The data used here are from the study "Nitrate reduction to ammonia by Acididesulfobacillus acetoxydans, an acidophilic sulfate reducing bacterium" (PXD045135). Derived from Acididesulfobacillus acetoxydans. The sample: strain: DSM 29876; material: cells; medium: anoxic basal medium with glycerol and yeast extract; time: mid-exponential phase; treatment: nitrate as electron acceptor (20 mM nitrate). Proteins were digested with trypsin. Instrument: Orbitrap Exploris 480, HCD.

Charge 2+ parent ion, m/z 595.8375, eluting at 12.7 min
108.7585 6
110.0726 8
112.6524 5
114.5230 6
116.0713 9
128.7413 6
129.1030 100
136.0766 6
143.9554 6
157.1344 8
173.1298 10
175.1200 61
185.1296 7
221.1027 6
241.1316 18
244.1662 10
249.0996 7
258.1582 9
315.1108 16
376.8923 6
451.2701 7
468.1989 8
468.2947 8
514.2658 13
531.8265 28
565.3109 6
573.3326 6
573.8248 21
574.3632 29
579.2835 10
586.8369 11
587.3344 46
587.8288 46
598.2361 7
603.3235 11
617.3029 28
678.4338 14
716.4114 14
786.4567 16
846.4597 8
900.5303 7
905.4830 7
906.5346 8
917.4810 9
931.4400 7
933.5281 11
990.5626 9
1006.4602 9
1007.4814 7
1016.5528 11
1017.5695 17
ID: TRFPDLTGKR - strong
PTMs: none | From protein: Stage 0 sporulation protein A homolog (DEACI_1649, A0A8S0XBA9) | Location: 122-131 | Order not shown by the fragments: T1-R2, P4-D5, L6-K9
Fragment annotation: y1 +R 175.1200, y5 574.3632, y7 +PD 786.4567, y8 +F 933.5281, b2 +TR 258.1582, b5 +FPD 617.3029, b9 1016.5528, b2-17 241.1316, parent-18^2+ 586.8369, parent-17^2+ 587.3344